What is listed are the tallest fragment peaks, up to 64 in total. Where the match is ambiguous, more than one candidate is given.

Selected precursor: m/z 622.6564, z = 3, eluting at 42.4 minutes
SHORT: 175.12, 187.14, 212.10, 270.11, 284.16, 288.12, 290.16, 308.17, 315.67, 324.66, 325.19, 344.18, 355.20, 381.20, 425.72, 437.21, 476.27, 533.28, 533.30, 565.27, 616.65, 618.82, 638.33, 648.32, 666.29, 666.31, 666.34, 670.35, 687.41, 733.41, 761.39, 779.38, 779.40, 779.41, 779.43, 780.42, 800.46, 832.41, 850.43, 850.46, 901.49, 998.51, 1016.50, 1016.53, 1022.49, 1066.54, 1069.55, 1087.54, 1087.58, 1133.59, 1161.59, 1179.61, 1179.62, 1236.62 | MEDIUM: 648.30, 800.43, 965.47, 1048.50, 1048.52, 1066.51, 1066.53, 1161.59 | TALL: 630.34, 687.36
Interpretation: HGLEQTIADTLGPGGIMR (confidence 0.99)
Modified residues: none
Molecular formula: C79H132N24O26S
Calculated monoisotopic mass: 1864.9465 Da
Error: +0.4 ppm
Explained intensity: 72%
Cleavages seen: 13 of 17
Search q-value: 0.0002
From protein: Alpha-galactosidase (melA, P06720)
Neutral mass: 1864.947 Da
Order not shown by the fragments: H1-L3, G15-M17
Fragment annotation: 175.12: y1, 212.10: int. GPG, 290.16: b3-H2O, 308.17: b3, 315.67: y6++, 324.66: b6-H2O++, 325.19: int. LGPG, 344.18: y7++, 381.20: b7-H2O++, 425.72: b8++, 437.21: b4, 476.27: y4, 533.28: y5, 565.27: b5, 616.65: p-H2O+++, 618.82: b12++, 630.34: y6, 648.30: b6-H2O, 666.31: b6, 687.36: y7, 761.39: b7-H2O, 779.41: b7, 800.43: y8, 850.43: b8, 901.49: y9, 965.47: b9, 998.51: y10-H2O, 1016.53: y10, 1048.50: b10-H2O, 1066.51: b10, 1069.55: y11-H2O, 1087.54: y11, 1161.59: b11-H2O, 1179.61: b11, 1236.62: b12

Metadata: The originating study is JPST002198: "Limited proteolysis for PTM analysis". Cleaved with trypsin. Instrument = TripleTOF 5600.